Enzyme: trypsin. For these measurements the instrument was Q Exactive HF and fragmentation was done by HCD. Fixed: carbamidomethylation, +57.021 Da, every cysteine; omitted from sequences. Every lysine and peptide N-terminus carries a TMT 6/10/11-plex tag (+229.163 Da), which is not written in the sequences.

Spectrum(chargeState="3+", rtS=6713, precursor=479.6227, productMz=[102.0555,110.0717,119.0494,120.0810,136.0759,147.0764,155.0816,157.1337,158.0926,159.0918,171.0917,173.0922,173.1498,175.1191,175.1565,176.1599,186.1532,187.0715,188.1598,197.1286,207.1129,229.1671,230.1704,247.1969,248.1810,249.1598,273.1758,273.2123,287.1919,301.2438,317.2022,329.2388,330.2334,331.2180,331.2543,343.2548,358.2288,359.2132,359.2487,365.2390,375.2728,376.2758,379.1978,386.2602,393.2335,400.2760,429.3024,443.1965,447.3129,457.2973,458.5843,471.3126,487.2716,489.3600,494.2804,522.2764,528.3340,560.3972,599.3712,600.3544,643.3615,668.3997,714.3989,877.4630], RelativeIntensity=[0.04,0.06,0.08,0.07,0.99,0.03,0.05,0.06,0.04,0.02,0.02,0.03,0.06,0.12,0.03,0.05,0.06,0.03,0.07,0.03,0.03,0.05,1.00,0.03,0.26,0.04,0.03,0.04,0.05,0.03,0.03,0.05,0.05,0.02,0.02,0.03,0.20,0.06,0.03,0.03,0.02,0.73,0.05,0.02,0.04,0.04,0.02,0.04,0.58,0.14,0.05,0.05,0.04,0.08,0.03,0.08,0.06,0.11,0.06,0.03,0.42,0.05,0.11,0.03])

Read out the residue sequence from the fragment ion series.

From precursor m/z 479.6227 and charge 3+, the neutral mass comes to 1435.846 Da.

y ions: C-terminus first, starting mass water plus a proton (19.018):
y1 376.2758: +357.2580 = K(+229.16)
y2 447.3129: +71.0371 = A
y3 560.3972: +113.0843 = L/I
Between the last y ion and the whole peptide (MH+): 876.46 = a gap (residues unknown)

Reading from the N-terminal end, the b series starts at a proton (1.007):
b1 287.1919: +286.1846 = G with the terminal +229.16
b2 358.2288: +71.0369 = A
b3 457.2973: +99.0685 = V
b4 528.3340: +71.0367 = A
b5 643.3615: +115.0275 = D
b6 714.3989: +71.0374 = A
b7 877.4630: +163.0641 = Y
Difference between MH+ less water and the last b ion: 541.38 = a gap (residues unknown)

So the match is GAVADAYLAK, and its mass works out to 1435.844 Da. Caveat: nothing in these steps tells L from I.

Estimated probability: 0.99
Fragment annotation:
- intact tag, 230.17
- immonium Y, 136.08
- y1, 376.28
- y2, 447.31
- b5, 643.36
- b2, 358.23
- b3, 457.30
- b6, 714.40
- y3, 560.40
- b4, 528.33
- a2, 330.23
- b1, 287.19
- AD internal, 187.07
- b7, 877.46
- y1-17, 359.25
- a3, 429.30